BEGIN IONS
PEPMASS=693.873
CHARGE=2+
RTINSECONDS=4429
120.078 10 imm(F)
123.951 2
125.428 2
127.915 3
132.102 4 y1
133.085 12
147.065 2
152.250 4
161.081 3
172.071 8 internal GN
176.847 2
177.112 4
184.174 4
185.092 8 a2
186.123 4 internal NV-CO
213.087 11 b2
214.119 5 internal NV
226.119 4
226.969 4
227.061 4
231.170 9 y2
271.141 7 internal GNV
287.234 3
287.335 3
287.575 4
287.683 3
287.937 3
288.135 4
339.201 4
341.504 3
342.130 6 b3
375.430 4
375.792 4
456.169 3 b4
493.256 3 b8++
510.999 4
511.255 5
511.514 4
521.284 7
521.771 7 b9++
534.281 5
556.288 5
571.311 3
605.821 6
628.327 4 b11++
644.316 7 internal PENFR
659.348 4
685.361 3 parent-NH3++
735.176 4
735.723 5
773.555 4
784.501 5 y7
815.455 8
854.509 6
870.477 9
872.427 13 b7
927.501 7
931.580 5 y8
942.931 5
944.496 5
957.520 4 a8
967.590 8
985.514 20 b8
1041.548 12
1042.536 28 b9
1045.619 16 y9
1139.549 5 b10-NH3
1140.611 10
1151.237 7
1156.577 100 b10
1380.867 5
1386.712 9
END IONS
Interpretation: DPENFRLLGNVL (0.99)
Formula: C62H99N17O19 | Share of listed intensity explained: 56% | Bond coverage: 9 of 11 | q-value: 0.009 | Order not fixed by the main ion series: D1-P2, R6-L7

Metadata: Organism: Homo sapiens. Cell pellets lysed in IGEPAL buffer; serial immunoaffinity capture (BB7.2 then W6/32); acid elution, 5 kDa filter, C18 desalting, iRT spike; nanoLC-MS/MS on Q Exactive Plus, DDA, HCD. There was no protease digestion in this experiment.